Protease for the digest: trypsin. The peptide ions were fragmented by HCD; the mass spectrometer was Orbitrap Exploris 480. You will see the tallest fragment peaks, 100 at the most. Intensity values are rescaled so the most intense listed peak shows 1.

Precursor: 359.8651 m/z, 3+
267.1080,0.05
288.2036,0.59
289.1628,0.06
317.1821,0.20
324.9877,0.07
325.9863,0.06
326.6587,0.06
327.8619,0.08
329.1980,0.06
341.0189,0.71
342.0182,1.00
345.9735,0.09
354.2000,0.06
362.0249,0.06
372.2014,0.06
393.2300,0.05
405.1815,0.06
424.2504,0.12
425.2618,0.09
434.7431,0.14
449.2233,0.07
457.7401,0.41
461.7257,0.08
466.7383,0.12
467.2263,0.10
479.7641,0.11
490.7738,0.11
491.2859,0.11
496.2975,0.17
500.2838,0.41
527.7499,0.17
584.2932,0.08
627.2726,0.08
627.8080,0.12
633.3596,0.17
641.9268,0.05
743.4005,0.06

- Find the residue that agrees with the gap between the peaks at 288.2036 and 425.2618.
  The gap amounts to 137.0582; the matching residue is histidine (H) at residue mass 137.0589.

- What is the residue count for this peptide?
  Its length is 9 residues.

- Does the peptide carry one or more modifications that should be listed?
  No reportable modification.

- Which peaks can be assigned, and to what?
  288.2036 = y2 +LR, 425.2618 = y3 +H, 496.2975 = y4 +A, 633.3596 = y5 +H, 317.1821 = y5²⁺, 424.2504 = y7²⁺ +TL, 479.7641 = y8-H2O²⁺

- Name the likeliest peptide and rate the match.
  TETLHAHLR (99%)

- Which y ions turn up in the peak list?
  y2, y3, y4, y5 and y7.

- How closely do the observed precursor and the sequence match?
  Calc. m/z 359.8648, error +0.7 ppm.